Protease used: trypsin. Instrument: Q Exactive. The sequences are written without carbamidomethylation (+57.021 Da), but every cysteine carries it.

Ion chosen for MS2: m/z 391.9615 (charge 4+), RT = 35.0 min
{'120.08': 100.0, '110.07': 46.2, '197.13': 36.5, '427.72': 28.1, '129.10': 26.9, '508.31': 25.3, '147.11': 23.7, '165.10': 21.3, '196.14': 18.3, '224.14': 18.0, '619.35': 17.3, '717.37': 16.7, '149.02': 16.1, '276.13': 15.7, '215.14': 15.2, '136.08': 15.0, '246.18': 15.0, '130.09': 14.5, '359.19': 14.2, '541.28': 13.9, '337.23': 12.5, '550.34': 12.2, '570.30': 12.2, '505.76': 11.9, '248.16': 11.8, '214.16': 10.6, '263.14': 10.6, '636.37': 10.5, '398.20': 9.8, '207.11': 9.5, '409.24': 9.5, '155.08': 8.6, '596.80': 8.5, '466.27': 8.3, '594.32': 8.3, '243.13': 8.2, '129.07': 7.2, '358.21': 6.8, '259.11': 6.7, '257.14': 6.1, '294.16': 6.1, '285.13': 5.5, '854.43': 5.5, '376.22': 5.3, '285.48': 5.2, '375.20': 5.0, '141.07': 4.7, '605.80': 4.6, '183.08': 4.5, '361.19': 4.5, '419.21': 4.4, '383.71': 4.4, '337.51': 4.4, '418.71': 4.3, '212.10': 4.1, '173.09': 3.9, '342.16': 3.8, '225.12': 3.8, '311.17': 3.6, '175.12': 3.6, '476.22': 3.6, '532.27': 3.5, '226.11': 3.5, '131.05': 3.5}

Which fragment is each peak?
110.07 -> immonium H, 120.08 -> immonium F, 129.07 -> int AG, 129.10 -> y1-H2O, 130.09 -> y1-NH3, 147.11 -> y1, 214.16 -> a2, 215.14 -> int LE-CO, 224.14 -> b2-H2O, 225.12 -> b2-NH3, 243.13 -> int LE, 248.16 -> y2, 257.14 -> y4^2, 285.13 -> int HF, 285.48 -> y7^3, 294.16 -> int GVH, 337.23 -> b3-H2O, 337.51 -> y9^3, 342.16 -> int HFG, 358.21 -> y3-H2O, 359.19 -> y6^2, 361.19 -> y10^3, 376.22 -> y3, 418.71 -> y7-H2O^2, 419.21 -> y7-NH3^2, 427.72 -> y7^2, 466.27 -> b4-H2O, 505.76 -> y9^2, 532.27 -> y10-H2O^2, 541.28 -> y10^2, 570.30 -> y5, 594.32 -> b6-H2O, 596.80 -> y11-H2O^2, 605.80 -> y11^2, 717.37 -> y6, 854.43 -> y7

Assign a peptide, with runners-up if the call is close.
{"QLLEAGVHFGHQTK": "99%"}